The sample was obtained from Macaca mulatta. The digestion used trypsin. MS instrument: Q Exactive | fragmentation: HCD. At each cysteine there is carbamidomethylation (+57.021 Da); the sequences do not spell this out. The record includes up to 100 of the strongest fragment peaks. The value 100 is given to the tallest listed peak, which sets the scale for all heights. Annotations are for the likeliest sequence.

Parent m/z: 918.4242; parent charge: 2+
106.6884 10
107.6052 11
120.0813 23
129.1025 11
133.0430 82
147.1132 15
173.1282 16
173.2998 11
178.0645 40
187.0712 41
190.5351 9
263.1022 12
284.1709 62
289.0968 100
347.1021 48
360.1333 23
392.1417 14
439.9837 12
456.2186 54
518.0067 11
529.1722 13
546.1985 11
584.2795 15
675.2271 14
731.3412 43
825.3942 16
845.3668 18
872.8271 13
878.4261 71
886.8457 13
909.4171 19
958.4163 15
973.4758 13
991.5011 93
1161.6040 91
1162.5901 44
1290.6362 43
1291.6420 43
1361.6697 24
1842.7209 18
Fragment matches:
120.0813: imm(F)
129.1025: y1-H2O
133.0430: imm(C(cam))
147.1132: y1
187.0712: b2
284.1709: y2
289.0968: int CQ
347.1021: b3
360.1333: int CQA
456.2186: y4
529.1722: b5-NH3
546.1985: b5
584.2795: y5
731.3412: y6
825.3942: y14 2+
845.3668: b15 2+
878.4261: y7
909.4171: p-H2O 2+
958.4163: b9
973.4758: y8-H2O
991.5011: y8
1161.6040: y10
1290.6362: y11
1291.6420: y11 13C
1361.6697: y12
Top candidate: GECQAEGILFFQGDHK (prob. 0.99)
Modified residues: only the fixed ones
Elemental formula: C80H118N22O26S
Error: +1.6 ppm
Intensity explained: 80%
Bonds covered: 12 of 15
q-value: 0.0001
Order not fixed by the main ion series: G1-E2, G7-I8, G13-D14